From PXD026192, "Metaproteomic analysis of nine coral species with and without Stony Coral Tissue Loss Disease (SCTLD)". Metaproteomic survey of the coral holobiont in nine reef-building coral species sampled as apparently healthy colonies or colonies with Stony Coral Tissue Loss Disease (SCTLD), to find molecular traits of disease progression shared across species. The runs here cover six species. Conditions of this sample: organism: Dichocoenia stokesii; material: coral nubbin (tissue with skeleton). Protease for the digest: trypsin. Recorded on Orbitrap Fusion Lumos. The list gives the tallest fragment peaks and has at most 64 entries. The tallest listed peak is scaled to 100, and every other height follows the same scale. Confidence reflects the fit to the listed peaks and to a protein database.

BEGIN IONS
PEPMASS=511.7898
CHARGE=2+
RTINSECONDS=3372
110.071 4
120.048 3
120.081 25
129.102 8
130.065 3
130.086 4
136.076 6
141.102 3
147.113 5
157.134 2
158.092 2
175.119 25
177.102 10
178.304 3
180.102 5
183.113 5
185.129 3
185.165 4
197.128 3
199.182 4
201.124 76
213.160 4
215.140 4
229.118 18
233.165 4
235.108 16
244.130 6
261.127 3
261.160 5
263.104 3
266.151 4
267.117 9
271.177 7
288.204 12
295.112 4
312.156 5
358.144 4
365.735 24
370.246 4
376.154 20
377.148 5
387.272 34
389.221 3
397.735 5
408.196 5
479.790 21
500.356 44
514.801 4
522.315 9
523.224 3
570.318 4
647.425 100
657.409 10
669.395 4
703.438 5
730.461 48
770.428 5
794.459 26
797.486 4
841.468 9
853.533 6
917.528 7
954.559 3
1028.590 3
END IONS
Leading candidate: N[Deamidated]LM[Oxidation]FIVLR (medium, 70%); alternatively N[Deamidated]LM[Oxidation]FLVLR (very low, 25%)
Neutral mass: 1021.565 Da
Annotation, assuming the first:
- 175.119: y1
- 288.204: y2
- 387.272: y3
- 500.356: y4
- 647.425: y5
- 794.459: y6
- 397.735: y6++
- 229.118: b2
- 376.154: b3
- 523.224: b4
- 158.092: y1-NH3
- 271.177: y2-NH3
- 370.246: y3-NH3
- 730.461: y6-CH4SO
- 365.735: y6-CH4SO++
- 389.221: y6-NH3++
- 312.156: b3-CH4SO
- 358.144: b3-H2O
- 201.124: a2
- 479.790: parent-CH4SO++
- 185.165: internal-IV-CO
- 213.160: internal-IV
- 233.165: internal-FI-CO
- 261.127: internal-LM[Oxidation]
- 261.160: internal-FI
- 267.117: internal-M[Oxidation]F-CO
- 295.112: internal-M[Oxidation]F
- 408.196: internal-LM[Oxidation]F
- 120.081: Imm-F